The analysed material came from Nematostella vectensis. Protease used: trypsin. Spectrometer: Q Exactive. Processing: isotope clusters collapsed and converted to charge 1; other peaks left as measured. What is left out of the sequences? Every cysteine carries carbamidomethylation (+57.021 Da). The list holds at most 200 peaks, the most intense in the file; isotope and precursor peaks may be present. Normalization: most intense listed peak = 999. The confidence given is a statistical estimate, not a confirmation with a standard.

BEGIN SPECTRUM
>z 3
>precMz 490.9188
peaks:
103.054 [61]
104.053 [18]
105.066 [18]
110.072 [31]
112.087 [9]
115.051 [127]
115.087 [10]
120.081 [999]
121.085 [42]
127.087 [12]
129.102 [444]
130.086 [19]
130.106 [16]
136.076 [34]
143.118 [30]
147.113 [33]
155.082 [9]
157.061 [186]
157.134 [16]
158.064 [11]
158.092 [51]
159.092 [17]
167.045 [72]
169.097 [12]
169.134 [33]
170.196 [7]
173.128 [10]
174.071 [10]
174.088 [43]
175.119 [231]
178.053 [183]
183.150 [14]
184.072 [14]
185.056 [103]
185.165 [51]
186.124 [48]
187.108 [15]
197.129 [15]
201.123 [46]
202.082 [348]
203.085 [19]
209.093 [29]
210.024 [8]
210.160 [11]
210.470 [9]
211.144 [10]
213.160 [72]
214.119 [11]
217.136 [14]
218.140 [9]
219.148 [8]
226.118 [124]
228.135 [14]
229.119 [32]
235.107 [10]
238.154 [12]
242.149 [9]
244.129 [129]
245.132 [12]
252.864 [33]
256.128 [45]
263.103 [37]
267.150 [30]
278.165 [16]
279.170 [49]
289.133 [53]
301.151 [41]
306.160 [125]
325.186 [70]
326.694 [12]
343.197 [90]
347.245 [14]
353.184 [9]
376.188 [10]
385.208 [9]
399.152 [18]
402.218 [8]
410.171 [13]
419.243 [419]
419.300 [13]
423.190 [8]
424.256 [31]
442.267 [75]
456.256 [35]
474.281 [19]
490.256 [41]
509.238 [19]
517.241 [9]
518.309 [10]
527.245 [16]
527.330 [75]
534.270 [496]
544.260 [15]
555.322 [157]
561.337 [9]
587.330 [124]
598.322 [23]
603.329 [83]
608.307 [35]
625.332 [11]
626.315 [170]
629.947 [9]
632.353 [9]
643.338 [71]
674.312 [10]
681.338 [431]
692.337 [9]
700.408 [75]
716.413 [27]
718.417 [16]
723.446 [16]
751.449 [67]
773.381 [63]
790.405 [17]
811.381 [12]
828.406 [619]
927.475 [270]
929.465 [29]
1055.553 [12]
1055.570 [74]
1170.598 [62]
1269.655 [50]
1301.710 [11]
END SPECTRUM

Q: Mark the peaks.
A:
175.119  y1
306.160  y2
419.243  y3
534.270  y4
681.338  y5
828.406  y6
927.475  y7
1055.570  y8
1170.598  y9
1269.655  y10
202.082  b2
301.151  b3
643.338  b6
790.405  b7
158.092  y1-NH3
289.133  y2-NH3
402.218  y3-NH3
517.241  y4-NH3
811.381  y6-NH3
184.072  b2-H2O
185.056  b2-NH3
399.152  b4-NH3
527.245  b5-NH3
625.332  b6-H2O
626.315  b6-NH3
773.381  b7-NH3
174.088  a2
186.124  internal-NV-CO
201.123  internal-DL-CO
214.119  internal-NV
217.136  internal-LM-CO
229.119  internal-DL
235.107  internal-FD-CO
244.129  internal-DK
245.132  internal-LM
263.103  internal-FD
343.197  internal-VDK
376.188  internal-FDL
410.171  internal-FFD
442.267  internal-VDKV
509.238  internal-VFFD
104.053  M immonium
112.087  R-NH3 immonium
120.081  F immonium
121.085  F immonium+i
203.085  b2+i

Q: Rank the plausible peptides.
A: SNVDKVFFDLMR (near certain, 98%)

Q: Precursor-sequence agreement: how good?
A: The calculated m/z is 490.9185, so the error is +0.6 ppm.

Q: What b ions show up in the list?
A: b2, b3, b6 and b7.